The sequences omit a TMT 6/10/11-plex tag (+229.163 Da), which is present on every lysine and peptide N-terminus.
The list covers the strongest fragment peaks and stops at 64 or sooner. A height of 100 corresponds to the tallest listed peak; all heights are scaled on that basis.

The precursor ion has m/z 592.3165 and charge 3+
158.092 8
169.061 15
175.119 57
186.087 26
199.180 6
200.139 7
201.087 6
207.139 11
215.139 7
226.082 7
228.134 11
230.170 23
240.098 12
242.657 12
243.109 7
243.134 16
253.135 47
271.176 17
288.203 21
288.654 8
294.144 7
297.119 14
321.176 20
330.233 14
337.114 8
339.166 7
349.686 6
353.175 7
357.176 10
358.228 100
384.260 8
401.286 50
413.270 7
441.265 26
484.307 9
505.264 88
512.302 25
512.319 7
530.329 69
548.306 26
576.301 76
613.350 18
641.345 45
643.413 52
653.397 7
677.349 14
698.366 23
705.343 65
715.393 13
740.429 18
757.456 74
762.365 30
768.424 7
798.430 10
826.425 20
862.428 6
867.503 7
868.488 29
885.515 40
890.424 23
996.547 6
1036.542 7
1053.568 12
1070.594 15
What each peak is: {"358.228": "b1", "505.264": "b2", "576.301": "b3", "757.456": "y6", "530.329": "y4", "705.343": "b4", "175.119": "y1", "643.413": "y5", "401.286": "y3", "641.345": "b4-CH4SO", "885.515": "y7", "762.365": "b5", "868.488": "y7-NH3", "186.087": "internal-GQ", "441.265": "b2-CH4SO", "548.306": "a3", "512.302": "b3-CH4SO", "698.366": "b5-CH4SO", "230.170": "whole tag", "890.424": "b6", "288.203": "y2", "826.425": "b6-CH4SO", "740.429": "y6-NH3", "271.176": "y2-NH3", "243.134": "internal-LE", "1070.594": "y9", "330.233": "a1", "677.349": "a4", "1053.568": "y9-NH3", "228.134": "internal-NL", "357.176": "internal-NLE", "158.092": "y1-NH3", "384.260": "y3-NH3", "512.319": "y4-H2O", "215.139": "internal-LE-CO", "200.139": "internal-NL-CO", "867.503": "y7-H2O", "339.166": "internal-NLE-H2O", "243.109": "internal-QN", "862.428": "a6", "996.547": "y8-NH3", "201.087": "internal-AE"}
Putative peptide: QM[Oxidation]AEGQQNLELIR
Match confidence: 0.99
Mods: oxidation on M2; Molecular formula: C71[13C]4H128N21[15N]O25S; Monoisotopic mass: 1773.9246 Da; Error: +1.7 ppm; Explained intensity: 82%; Protein's organism: Drosophila melanogaster; Precursor neutral mass: 1773.928 Da

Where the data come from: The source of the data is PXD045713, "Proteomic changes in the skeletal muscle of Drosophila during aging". Sample origin: Drosophila melanogaster. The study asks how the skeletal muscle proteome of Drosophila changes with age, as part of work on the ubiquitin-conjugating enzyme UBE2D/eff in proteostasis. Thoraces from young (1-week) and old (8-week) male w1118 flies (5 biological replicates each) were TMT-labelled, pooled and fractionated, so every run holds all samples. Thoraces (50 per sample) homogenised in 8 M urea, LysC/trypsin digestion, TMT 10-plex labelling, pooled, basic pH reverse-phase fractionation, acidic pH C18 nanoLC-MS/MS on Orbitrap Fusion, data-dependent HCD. Sample details: run type: fraction series; strain: w1118; material: thorax (skeletal muscle), male; mixed conditions: age 1 week and 8 weeks; fraction: 10. Digestion of the proteins employed trypsin. Acquisition: HCD on Orbitrap Fusion.